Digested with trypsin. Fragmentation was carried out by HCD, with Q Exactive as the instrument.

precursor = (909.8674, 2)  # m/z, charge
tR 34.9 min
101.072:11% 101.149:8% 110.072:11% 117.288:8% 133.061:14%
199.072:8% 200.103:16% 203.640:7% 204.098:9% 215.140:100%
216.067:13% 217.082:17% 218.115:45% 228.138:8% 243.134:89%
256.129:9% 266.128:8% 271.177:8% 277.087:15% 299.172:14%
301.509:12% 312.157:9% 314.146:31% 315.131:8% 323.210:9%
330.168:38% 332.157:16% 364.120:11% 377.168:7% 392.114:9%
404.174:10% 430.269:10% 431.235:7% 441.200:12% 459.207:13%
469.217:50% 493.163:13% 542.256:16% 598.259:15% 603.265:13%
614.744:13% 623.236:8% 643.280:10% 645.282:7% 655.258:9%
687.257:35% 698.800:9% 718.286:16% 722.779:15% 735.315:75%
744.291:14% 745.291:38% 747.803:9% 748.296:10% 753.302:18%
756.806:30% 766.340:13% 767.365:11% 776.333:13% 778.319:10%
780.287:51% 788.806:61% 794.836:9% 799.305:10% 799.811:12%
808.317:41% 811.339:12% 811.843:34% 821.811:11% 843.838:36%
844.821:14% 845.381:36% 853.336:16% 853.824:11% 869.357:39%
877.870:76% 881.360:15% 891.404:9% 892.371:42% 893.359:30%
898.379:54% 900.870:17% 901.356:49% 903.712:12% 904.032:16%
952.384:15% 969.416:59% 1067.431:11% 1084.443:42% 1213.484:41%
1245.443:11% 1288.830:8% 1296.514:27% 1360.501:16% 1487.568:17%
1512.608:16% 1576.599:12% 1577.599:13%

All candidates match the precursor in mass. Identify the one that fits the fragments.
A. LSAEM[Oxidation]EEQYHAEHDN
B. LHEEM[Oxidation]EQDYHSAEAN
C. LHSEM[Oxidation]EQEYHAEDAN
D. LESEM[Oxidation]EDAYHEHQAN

D fits best. Matched b and y ions stand at 3 for A, 6 for B, 5 for C and 22 for D.

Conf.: 0.99
Identified fragments:
- imm Q, 101.07
- imm H, 110.07
- y1, 133.06
- int(ES-18), 199.07
- int(QA), 200.10
- y2, 204.10
- a2, 215.14
- int(ES), 217.08
- b2, 243.13
- int(EM[Oxidation]), 277.09
- b3-18, 312.16
- y3-18, 314.15
- y3-17, 315.13
- b3, 330.17
- y3, 332.16
- int(SEM[Oxidation]), 364.12
- int(M[Oxidation]ED), 392.11
- b4-18, 441.20
- b4, 459.21
- y4, 469.22
- int(ESEM[Oxidation]), 493.16
- y5, 598.26
- y6-17, 718.29
- y6, 735.32
- b12^2, 744.29
- y12^2, 745.29
- y13-64^2, 756.81
- y13-17^2, 780.29
- y13^2, 788.81
- b13-18^2, 799.31
- b13-17^2, 799.81
- b13^2, 808.32
- b14^2, 843.84
- y14-17^2, 844.82
- y14^2, 853.34
- prec-64^2, 877.87
- y7-17, 881.36
- y7, 898.38
- prec-18^2, 900.87
- prec-17^2, 901.36
- y8-17, 952.38
- y8, 969.42
- y9-17, 1067.43
- y9, 1084.44
- y10, 1213.48
- y11, 1360.50
- b12, 1487.57
- y13, 1576.60
- y13 M+1, 1577.60